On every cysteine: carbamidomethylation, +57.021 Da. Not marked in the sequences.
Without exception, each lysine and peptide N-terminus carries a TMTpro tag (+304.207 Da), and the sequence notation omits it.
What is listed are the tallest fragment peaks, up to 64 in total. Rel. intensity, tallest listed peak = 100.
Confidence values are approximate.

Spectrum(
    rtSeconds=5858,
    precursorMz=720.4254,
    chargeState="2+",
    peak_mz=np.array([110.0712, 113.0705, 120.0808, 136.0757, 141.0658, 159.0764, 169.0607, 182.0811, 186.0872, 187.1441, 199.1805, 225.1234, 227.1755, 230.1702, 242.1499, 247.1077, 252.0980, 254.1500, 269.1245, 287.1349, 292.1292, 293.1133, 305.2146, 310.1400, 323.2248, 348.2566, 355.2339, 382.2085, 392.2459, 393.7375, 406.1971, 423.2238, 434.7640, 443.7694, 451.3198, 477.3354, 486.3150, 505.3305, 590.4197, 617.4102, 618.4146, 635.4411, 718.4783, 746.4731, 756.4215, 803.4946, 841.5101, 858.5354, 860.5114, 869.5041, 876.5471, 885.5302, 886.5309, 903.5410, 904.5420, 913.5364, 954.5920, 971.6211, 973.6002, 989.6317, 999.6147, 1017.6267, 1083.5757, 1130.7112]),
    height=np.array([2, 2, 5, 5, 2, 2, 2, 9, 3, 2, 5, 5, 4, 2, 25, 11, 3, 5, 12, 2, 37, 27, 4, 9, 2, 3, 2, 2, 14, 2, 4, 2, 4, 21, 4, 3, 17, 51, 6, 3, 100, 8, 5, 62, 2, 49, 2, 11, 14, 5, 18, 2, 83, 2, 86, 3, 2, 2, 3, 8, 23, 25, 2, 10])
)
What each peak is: 618.4146 b3 | 904.5420 b6 | 886.5309 b6-H2O | 746.4731 b4 | 505.3305 b2 | 803.4946 b5 | 292.1292 y2-H2O | 293.1133 y2-NH3 | 1017.6267 b7 | 242.1499 LQ internal | 999.6147 b7-H2O | 876.5471 a6 | 392.2459 b1 | 269.1245 QGT-H2O internal | 1130.7112 b8 | 310.1400 y2 | 182.0811 y1 | 989.6317 a7 | 590.4197 a3 | 718.4783 a4 | 136.0757 imm. Y | 199.1805 LL-CO internal | 227.1755 LL internal | 406.1971 y3-NH3 | 305.2146 tag ion | 477.3354 a2 | 186.0872 QG internal | 159.0764 GT internal | 141.0658 GT-H2O internal | 287.1349 QGT internal | 423.2238 y3 | 355.2339 LLQ internal
Proposed sequence: SLLQGTILQY (confidence 99%)
PTMs: only the fixed ones; Formula: C60[13C]7H111N13[15N]2O19; Share of listed intensity explained: 82%; Backbone bonds with an ion: 9 of 9; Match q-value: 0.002; Neutral mass: 1438.836 Da

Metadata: The sample comes from Rattus norvegicus. Conditions of this sample: material: hippocampus; time: aged (70 weeks old at start); tmt mix: ethanol gavage and water gavage rats; fraction: 15. Peptides were produced with trypsin as the protease. Data acquired on Q Exactive HF.